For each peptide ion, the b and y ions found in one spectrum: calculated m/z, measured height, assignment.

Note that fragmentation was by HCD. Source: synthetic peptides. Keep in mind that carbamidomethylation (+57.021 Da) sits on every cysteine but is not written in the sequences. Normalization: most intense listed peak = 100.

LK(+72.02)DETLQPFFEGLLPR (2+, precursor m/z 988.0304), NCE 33
```
• Mz:175.119 | intensity:6 | id:y1
• Mz:272.172 | intensity:14 | id:y2
• Mz:314.207 | intensity:15 | id:b2
• Mz:385.256 | intensity:5 | id:y3
• Mz:429.234 | intensity:13 | id:b3
• Mz:498.340 | intensity:1 | id:y4
• Mz:555.361 | intensity:15 | id:y5
• Mz:558.277 | intensity:3 | id:b4
• Mz:659.325 | intensity:3 | id:b5
• Mz:684.404 | intensity:5 | id:y6
• Mz:772.409 | intensity:1 | id:b6
• Mz:831.472 | intensity:6 | id:y7
• Mz:852.448 | intensity:1 | id:b14++
• Mz:900.467 | intensity:1 | id:b7
• Mz:978.541 | intensity:4 | id:y8
• Mz:1075.594 | intensity:100 | id:y9
• Mz:1144.589 | intensity:1 | id:b9
• Mz:1203.652 | intensity:22 | id:y10
• Mz:1316.736 | intensity:15 | id:y11
• Mz:1417.784 | intensity:11 | id:y12
• Mz:1546.826 | intensity:6 | id:y13
• Mz:1661.853 | intensity:17 | id:y14
```

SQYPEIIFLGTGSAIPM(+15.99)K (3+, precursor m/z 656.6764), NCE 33
```
• Mz:147.113 | intensity:21 | id:y1
• Mz:216.098 | intensity:52 | id:b2
• Mz:294.148 | intensity:7 | id:y2
• Mz:379.161 | intensity:11 | id:b3
• Mz:391.201 | intensity:100 | id:y3
• Mz:504.285 | intensity:5 | id:y4
• Mz:605.257 | intensity:3 | id:b5
• Mz:662.354 | intensity:9 | id:y6
• Mz:718.341 | intensity:13 | id:b6
• Mz:719.376 | intensity:8 | id:y7
• Mz:795.434 | intensity:3 | id:y15++
• Mz:820.423 | intensity:5 | id:y8
• Mz:831.425 | intensity:14 | id:b7
• Mz:877.445 | intensity:18 | id:y9
• Mz:978.493 | intensity:6 | id:b8
• Mz:990.529 | intensity:4 | id:y10
```

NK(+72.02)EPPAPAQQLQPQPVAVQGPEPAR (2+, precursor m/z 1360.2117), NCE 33
```
• Mz:175.119 | intensity:6 | id:y1
• Mz:315.166 | intensity:19 | id:b2
• Mz:343.209 | intensity:9 | id:y3
• Mz:444.209 | intensity:10 | id:b3
• Mz:569.304 | intensity:4 | id:y5
• Mz:626.326 | intensity:8 | id:y6
• Mz:709.352 | intensity:3 | id:b6
• Mz:754.384 | intensity:9 | id:y7
• Mz:853.453 | intensity:6 | id:y8
• Mz:924.490 | intensity:11 | id:y9
• Mz:1006.040 | intensity:4 | id:y19++
• Mz:1090.085 | intensity:3 | id:y21++
• Mz:1120.611 | intensity:17 | id:y11
• Mz:1138.611 | intensity:100 | id:y22++
• Mz:1345.722 | intensity:65 | id:y13
• Mz:1473.781 | intensity:11 | id:y14
• Mz:1586.865 | intensity:9 | id:y15
• Mz:1714.923 | intensity:9 | id:y16
```

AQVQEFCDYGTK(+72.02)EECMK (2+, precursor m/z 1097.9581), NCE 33
```
• Mz:147.113 | intensity:12 | id:y1
• Mz:200.103 | intensity:100 | id:b2
• Mz:299.171 | intensity:31 | id:b3
• Mz:427.230 | intensity:16 | id:b4
• Mz:1054.454 | intensity:22 | id:y8
```

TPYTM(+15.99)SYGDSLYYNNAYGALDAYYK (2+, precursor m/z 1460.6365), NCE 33
```
• Mz:147.113 | intensity:23 | id:y1
• Mz:199.108 | intensity:46 | id:b2
• Mz:310.176 | intensity:79 | id:y2
• Mz:362.171 | intensity:100 | id:b3
• Mz:463.219 | intensity:67 | id:b4
• Mz:473.239 | intensity:64 | id:y3
• Mz:544.277 | intensity:72 | id:y4
• Mz:659.304 | intensity:93 | id:y5
• Mz:772.388 | intensity:38 | id:y6
• Mz:900.446 | intensity:81 | id:y8
• Mz:1032.398 | intensity:31 | id:b9
• Mz:1063.510 | intensity:56 | id:y9
• Mz:1362.632 | intensity:45 | id:y12
```

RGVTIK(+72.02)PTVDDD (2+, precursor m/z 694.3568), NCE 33
```
• Mz:134.045 | intensity:4 | id:y1
• Mz:214.130 | intensity:1 | id:b2
• Mz:249.072 | intensity:13 | id:y2
• Mz:313.198 | intensity:2 | id:b3
• Mz:364.099 | intensity:7 | id:y3
• Mz:364.227 | intensity:13 | id:b6++
• Mz:412.753 | intensity:2 | id:b7++
• Mz:414.246 | intensity:3 | id:b4
• Mz:463.167 | intensity:4 | id:y4
• Mz:463.277 | intensity:2 | id:b8++
• Mz:512.811 | intensity:1 | id:b9++
• Mz:527.330 | intensity:20 | id:b5
• Mz:564.215 | intensity:1 | id:y5
• Mz:661.268 | intensity:26 | id:y6
• Mz:727.446 | intensity:100 | id:b6
• Mz:824.499 | intensity:1 | id:b7
• Mz:861.384 | intensity:5 | id:y7
• Mz:925.547 | intensity:15 | id:b8
• Mz:974.468 | intensity:1 | id:y8
• Mz:1024.615 | intensity:17 | id:b9
• Mz:1139.642 | intensity:16 | id:b10
• Mz:1254.669 | intensity:1 | id:b11
```

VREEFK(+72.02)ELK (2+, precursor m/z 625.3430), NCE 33
```
• Mz:147.113 | intensity:39 | id:y1
• Mz:256.177 | intensity:3 | id:b2
• Mz:260.197 | intensity:35 | id:y2
• Mz:331.169 | intensity:1 | id:b5++
• Mz:385.219 | intensity:2 | id:b3
• Mz:389.239 | intensity:5 | id:y3
• Mz:431.227 | intensity:8 | id:b6++
• Mz:495.748 | intensity:5 | id:b7++
• Mz:514.262 | intensity:9 | id:b4
• Mz:552.290 | intensity:1 | id:b8++
• Mz:575.809 | intensity:1 | id:y8++
• Mz:589.356 | intensity:3 | id:y4
• Mz:661.330 | intensity:13 | id:b5
• Mz:736.424 | intensity:5 | id:y5
• Mz:861.446 | intensity:27 | id:b6
• Mz:865.467 | intensity:2 | id:y6
• Mz:990.489 | intensity:100 | id:b7
• Mz:994.509 | intensity:7 | id:y7
• Mz:1103.573 | intensity:25 | id:b8
```

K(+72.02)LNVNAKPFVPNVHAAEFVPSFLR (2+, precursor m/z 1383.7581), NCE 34
```
• Mz:175.119 | intensity:17 | id:y1
• Mz:435.271 | intensity:3 | id:y3
• Mz:522.303 | intensity:4 | id:y4
• Mz:619.356 | intensity:48 | id:y5
• Mz:712.399 | intensity:5 | id:b6
• Mz:718.425 | intensity:7 | id:y6
• Mz:792.420 | intensity:13 | id:y14++
• Mz:865.493 | intensity:19 | id:y7
• Mz:964.015 | intensity:9 | id:y17++
• Mz:994.536 | intensity:7 | id:y8
• Mz:1065.573 | intensity:19 | id:y9
• Mz:1136.610 | intensity:20 | id:y10
• Mz:1273.669 | intensity:23 | id:y11
• Mz:1372.737 | intensity:6 | id:y12
• Mz:1486.780 | intensity:5 | id:y13
• Mz:1583.833 | intensity:100 | id:y14
• Mz:1682.901 | intensity:9 | id:y15
• Mz:1829.970 | intensity:4 | id:y16
• Mz:1927.022 | intensity:65 | id:y17
```

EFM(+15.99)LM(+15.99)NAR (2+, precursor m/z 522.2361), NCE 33
```
• Mz:175.119 | intensity:100 | id:y1
• Mz:246.156 | intensity:19 | id:y2
• Mz:254.121 | intensity:4 | id:y4++
• Mz:277.118 | intensity:10 | id:b2
• Mz:310.663 | intensity:10 | id:y5++
• Mz:360.199 | intensity:66 | id:y3
• Mz:384.181 | intensity:11 | id:y6++
• Mz:424.154 | intensity:7 | id:b3
• Mz:457.715 | intensity:4 | id:y7++
• Mz:507.234 | intensity:92 | id:y4
• Mz:620.318 | intensity:86 | id:y5
• Mz:767.354 | intensity:27 | id:y6
• Mz:914.422 | intensity:3 | id:y7
```

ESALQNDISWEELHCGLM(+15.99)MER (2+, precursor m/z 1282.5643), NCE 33
```
• Mz:175.119 | intensity:100 | id:y1
• Mz:217.082 | intensity:38 | id:b2
• Mz:288.119 | intensity:43 | id:b3
• Mz:401.203 | intensity:43 | id:b4
```